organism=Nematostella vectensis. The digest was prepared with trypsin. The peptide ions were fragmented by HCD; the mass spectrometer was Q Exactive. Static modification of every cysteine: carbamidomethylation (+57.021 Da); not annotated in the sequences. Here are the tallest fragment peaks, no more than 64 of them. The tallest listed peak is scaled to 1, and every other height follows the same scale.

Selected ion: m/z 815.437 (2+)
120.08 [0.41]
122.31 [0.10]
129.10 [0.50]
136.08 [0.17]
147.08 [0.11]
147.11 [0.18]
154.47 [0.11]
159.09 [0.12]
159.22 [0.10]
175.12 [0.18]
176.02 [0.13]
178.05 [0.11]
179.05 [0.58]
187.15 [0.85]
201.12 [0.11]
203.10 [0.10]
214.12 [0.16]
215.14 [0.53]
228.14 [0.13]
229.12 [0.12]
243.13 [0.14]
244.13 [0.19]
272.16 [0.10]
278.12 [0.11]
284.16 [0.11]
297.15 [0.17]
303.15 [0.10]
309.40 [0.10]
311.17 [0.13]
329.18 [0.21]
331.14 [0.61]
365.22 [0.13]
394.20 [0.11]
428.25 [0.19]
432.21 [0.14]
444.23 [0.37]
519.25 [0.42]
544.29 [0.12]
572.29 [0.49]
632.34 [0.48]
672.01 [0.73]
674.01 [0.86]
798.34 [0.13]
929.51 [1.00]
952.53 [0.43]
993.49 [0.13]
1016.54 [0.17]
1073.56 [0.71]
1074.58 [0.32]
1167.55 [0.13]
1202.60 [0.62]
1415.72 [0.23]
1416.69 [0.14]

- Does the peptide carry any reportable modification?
  Negative.

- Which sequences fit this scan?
  TLGGVEGSPTVLNSNGK
Assignment confidence: 0.99

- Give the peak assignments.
  129.10,y1-H2O
147.11,y1
187.15,a2
214.12,internal GGV
215.14,b2
228.14,internal LGG
272.16,b3
311.17,b4-H2O
329.18,b4
428.25,b5
519.25,y5
632.34,y6
929.51,y9
1016.54,y10
1073.56,y11
1202.60,y12
1415.72,y15

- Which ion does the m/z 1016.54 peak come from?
  m/z 1016.54 corresponds to y10, i.e. the last 10 residues (SPTVLNSNGK), charge 1+.